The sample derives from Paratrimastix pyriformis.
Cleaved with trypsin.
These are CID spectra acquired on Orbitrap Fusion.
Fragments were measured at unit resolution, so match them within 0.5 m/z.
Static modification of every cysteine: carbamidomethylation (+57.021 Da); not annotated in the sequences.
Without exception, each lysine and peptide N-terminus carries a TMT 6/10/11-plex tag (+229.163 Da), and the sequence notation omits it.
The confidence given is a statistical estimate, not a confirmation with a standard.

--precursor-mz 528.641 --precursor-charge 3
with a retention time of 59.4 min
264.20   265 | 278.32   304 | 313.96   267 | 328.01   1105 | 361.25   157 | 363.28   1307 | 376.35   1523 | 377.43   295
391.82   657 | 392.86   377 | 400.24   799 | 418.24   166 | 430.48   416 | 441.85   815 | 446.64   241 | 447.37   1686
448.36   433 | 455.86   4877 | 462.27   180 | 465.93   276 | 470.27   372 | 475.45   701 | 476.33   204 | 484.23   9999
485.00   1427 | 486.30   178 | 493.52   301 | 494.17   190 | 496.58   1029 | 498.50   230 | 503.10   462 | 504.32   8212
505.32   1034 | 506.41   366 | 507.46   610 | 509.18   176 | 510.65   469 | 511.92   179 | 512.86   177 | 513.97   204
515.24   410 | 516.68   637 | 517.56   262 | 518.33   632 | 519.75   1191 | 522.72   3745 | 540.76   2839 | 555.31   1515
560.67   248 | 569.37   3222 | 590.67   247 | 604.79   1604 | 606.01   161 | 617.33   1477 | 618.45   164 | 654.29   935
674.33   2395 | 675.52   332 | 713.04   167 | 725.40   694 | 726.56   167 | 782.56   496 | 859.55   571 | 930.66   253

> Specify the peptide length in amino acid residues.
Its length is 12 residues.

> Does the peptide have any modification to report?
No modification to report.

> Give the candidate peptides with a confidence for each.
MGHVAGQGLGAK (confidence 99%)

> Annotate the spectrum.
* 328.01 = b4++
* 363.28 = b5++
* 376.35 = y1
* 377.43 = y1 13C
* 391.82 = b6++
* 400.24 = b2-H2O
* 447.37 = y2
* 448.36 = y2 13C
* 455.86 = b7++
* 465.93 = y8++
* 484.23 = b8++
* 504.32 = y3
* 505.32 = y3 13C
* 515.24 = y9++
* 522.72 = precursor-H2O+++
* 540.76 = b9++
* 555.31 = b3
* 569.37 = b10++
* 604.79 = b11++
* 617.33 = y4
* 618.45 = y4 13C
* 654.29 = b4
* 674.33 = y5
* 675.52 = y5 13C
* 725.40 = b5
* 726.56 = b5 13C
* 782.56 = b6
* 859.55 = y7
* 930.66 = y8

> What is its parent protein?
Cap-specific mRNA (nucleoside-2'-O-)-methyltransferase 2 (PAPYR_4850, A0ABQ8UJA4), residues 618 to 629; it is shared, with other genes numbering 1.